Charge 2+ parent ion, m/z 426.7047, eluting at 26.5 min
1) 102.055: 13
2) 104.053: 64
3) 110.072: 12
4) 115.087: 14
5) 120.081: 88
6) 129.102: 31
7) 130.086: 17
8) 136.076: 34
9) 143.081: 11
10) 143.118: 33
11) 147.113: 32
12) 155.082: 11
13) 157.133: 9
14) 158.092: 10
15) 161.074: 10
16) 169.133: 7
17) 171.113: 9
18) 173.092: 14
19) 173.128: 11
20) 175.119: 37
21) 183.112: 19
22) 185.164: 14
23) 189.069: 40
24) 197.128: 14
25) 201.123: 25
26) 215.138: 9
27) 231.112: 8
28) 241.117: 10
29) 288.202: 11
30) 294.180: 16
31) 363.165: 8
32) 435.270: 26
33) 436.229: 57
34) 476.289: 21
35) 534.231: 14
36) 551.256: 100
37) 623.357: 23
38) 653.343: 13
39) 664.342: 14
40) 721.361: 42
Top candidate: MGIN[Deamidated]GFGR
Conf.: 99%
Modifications: deamidation on N4
Elemental formula: C36H57N11O11S
Share of listed intensity explained: 54%
Cleavages seen: 5 of 7
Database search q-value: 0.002
Measured neutral mass: 851.395 Da
Residues the ladder does not order: G5-G7
Assignments:
551.26	y5
120.08	F immonium
104.05	M immonium
436.23	y4
721.36	y7
189.07	b2
175.12	y1
143.12	internal-GI-CO
664.34	y6
534.23	y5-NH3
158.09	y1-NH3
161.07	a2
171.11	internal-GI

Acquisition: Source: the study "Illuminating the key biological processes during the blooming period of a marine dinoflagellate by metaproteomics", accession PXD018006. Sample source (organism): Prorocentrum donghaiense. Sample conditions: material: cells (field phytoplankton); setting: coastal sea, dinoflagellate bloom area; extract: tryptic peptides, high-pH reversed-phase fraction. Digestion was done with trypsin. Fragmentation by HCD; spectra measured on Q Exactive HF.